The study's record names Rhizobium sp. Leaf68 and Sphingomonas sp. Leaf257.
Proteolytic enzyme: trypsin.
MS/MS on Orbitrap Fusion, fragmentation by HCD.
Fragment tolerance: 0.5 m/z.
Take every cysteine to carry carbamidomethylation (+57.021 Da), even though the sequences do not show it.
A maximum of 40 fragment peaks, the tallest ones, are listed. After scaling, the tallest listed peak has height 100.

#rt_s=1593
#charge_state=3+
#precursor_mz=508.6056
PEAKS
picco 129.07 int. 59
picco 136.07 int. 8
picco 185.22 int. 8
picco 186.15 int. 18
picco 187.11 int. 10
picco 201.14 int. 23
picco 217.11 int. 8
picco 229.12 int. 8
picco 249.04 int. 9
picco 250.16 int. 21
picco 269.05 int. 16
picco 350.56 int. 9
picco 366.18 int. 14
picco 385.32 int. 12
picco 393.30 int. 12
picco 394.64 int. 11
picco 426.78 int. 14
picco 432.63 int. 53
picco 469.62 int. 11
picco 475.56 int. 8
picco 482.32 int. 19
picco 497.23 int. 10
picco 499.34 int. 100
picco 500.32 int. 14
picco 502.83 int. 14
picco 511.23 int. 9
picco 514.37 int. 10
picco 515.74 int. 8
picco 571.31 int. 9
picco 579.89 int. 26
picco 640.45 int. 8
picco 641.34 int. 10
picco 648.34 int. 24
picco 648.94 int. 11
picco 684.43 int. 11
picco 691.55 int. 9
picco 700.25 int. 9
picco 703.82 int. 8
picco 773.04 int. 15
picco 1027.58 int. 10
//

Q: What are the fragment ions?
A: 499.34 y4; 250.16 y4^2; 684.43 y6 +GK; 393.30 y7^2 +T; 1027.58 y9 +LE; 514.37 y9^2; 579.89 y10^2 +M; 648.34 y11^2 +H; 432.63 y11^3; 475.56 y12^3 +E; 229.12 b2 +VE; 366.18 b3 +H; 497.23 b4 +M; 249.04 b4^2; 482.32 y4-17; 703.82 y12-18^2; 201.14 a2; 502.83 precursor-18^3; 500.32 y4 M+1

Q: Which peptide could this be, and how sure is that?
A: {"VEHMLETGKPLRN": "99%"}

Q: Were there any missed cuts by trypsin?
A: 1 skipped, after R12.

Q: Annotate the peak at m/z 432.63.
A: The ion observed at m/z 432.63 is y11^3. It represents the last 11 residues (HMLETGKPLRN), charge 3+.

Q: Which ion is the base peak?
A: m/z 499.34 is y4: the last 4 residues (PLRN), charge 1+.